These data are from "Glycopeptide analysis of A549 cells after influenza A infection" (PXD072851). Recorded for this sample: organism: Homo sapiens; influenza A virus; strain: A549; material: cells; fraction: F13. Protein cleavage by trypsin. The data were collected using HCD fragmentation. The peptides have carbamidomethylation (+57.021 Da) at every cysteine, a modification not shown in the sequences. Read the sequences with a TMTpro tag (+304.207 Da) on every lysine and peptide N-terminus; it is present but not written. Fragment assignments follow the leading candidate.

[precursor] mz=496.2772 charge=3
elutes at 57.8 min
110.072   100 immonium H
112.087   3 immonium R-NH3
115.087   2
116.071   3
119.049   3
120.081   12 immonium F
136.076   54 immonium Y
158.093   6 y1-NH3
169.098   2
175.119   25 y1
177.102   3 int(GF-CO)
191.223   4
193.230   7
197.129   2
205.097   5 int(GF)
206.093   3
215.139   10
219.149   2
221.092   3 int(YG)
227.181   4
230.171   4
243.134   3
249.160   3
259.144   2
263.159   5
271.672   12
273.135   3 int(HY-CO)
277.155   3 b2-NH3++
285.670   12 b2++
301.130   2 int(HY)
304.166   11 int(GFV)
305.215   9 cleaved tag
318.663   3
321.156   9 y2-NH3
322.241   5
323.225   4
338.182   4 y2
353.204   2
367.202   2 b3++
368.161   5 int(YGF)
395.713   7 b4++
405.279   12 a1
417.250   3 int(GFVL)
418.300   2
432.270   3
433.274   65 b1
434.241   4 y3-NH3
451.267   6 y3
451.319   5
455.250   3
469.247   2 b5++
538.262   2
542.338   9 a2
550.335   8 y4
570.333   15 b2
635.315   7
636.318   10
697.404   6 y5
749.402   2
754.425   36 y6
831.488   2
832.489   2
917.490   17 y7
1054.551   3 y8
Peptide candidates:
1. QHYGFVLYR (firm)
Modifications: only the fixed ones | Formula: C65[13C]7H104N16[15N]2O16 | Protein: Beta-galactosidase (GLB1, P16278) | Protein's organism: Homo sapiens | Precursor neutral mass: 1485.810 Da | Stretches of unproven order: none